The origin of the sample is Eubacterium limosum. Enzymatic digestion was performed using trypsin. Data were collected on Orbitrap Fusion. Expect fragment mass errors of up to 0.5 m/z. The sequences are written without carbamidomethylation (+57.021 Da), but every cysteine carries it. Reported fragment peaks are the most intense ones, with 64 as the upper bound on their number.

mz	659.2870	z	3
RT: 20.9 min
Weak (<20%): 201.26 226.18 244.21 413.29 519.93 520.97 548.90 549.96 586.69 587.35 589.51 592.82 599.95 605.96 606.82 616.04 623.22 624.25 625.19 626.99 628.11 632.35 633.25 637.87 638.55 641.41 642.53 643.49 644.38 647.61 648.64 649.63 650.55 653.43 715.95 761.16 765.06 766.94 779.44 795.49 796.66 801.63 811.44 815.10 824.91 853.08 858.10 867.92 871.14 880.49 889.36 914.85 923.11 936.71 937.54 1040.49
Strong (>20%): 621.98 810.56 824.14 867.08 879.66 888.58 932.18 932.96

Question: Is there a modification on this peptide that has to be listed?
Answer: Negative.

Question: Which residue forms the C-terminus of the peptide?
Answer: Residue: lysine (K).

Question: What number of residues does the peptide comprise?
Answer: It contains 16 residues.

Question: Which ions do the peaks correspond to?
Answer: 201.26: b2, 226.18: y2-H2O, 244.21: y2, 520.97: y8++, 548.90: b9++, 589.51: y9++, 592.82: y14+++, 621.98: y15+++, 653.43: p-H2O+++, 779.44: y6, 795.49: y12++, 810.56: b13++, 824.14: y13++, 867.08: b14++, 879.66: y14-H2O++, 888.58: y14++, 923.11: y15-H2O++, 932.18: y15++, 1040.49: y8

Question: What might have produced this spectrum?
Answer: ISEGCDHHCTYCVIPK, probability 99%